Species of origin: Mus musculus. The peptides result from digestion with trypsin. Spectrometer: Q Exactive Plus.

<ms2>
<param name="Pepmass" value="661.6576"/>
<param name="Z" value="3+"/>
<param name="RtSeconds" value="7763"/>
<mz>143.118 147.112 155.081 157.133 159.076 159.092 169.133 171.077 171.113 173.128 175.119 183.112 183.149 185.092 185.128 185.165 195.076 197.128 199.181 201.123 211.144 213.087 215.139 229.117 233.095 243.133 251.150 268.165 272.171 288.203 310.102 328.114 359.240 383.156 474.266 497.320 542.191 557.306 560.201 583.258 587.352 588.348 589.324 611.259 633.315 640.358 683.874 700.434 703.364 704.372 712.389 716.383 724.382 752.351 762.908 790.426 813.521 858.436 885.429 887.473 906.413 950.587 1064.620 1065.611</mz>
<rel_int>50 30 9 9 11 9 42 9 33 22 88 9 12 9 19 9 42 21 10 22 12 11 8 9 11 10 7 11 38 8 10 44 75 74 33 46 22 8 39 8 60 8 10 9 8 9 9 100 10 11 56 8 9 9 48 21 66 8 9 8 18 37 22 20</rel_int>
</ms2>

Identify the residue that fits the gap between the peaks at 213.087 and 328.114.
Between the peaks lies a gap of 115.027, matching aspartate (D), for which the residue mass is 115.027.

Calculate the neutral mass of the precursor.
Neutral mass: 1981.951 Da; formula: (m/z − 1.00728) × 3.

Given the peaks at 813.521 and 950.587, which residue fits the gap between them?
Here the gap is 137.066, a match for histidine (H) with its residue mass of 137.059.

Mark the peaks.
175.119 [y_1], 288.203 [y_2], 359.240 [y_3], 474.266 [y_4], 587.352 [y_5], 700.434 [y_6], 813.521 [y_7], 950.587 [y_8], 1064.620 [y_9], 640.358 [y_11(2+)], 683.874 [y_12(2+)], 712.389 [y_13(2+)], 762.908 [y_14(2+)], 213.087 [b_2], 328.114 [b_3], 560.201 [b_5], 195.076 [b_2-H2O], 310.102 [b_3-H2O], 542.191 [b_5-H2O], 185.092 [a_2], 157.133 [AL-CO internal], 159.076 [TG internal], 185.128 [AL internal], 201.123 [LD-CO internal], 229.117 [LD internal], 233.095 [MT internal], 251.150 [HL internal]

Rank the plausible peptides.
[-17.0265]-QTDMTGSSQNHLLLDALR
Match confidence: confident, 99%

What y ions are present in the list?
y1, y2, y3, y4, y5, y6, y7, y8, y9, y11, y12, y13 and y14.

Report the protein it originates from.
Kinesin-like protein KIF21B (Kif21b, Q9QXL1), residues 1065 to 1082.